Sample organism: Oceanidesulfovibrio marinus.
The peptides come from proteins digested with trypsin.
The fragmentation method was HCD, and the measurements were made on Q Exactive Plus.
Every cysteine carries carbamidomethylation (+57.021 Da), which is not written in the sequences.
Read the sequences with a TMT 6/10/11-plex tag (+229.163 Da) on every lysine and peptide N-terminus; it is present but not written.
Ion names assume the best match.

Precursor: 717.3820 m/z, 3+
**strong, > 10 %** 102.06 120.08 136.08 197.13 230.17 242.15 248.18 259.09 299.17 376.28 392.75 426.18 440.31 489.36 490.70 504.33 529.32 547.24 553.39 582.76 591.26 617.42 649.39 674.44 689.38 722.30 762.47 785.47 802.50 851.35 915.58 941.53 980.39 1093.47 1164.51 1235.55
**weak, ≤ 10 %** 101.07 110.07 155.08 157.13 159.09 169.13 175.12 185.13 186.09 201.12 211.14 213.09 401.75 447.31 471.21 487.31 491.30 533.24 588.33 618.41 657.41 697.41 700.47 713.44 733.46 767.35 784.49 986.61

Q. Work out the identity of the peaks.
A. 101.07 -> imm Q, 102.06 -> imm E, 157.13 -> internal IA-CO, 185.13 -> internal IA, 186.09 -> internal QG, 230.17 -> cleaved tag, 242.15 -> internal IQ, 259.09 -> internal EE, 299.17 -> internal IQG, 376.28 -> y1, 401.75 -> y5^2, 487.31 -> y2-NH3, 504.33 -> y2, 591.26 -> b3, 617.42 -> y3, 657.41 -> y4-NH3, 674.44 -> y4, 722.30 -> b4, 785.47 -> y5-NH3, 802.50 -> y5, 851.35 -> b5, 915.58 -> y6, 980.39 -> b6, 986.61 -> y7, 1093.47 -> b7, 1164.51 -> b8, 1235.55 -> b9

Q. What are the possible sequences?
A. DDMMEEIAAIQGLQK (prob. 99%)

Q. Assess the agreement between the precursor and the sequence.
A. Error in ppm: +3.6 (calculated m/z 717.3794).

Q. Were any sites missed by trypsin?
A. Missed sites: 0.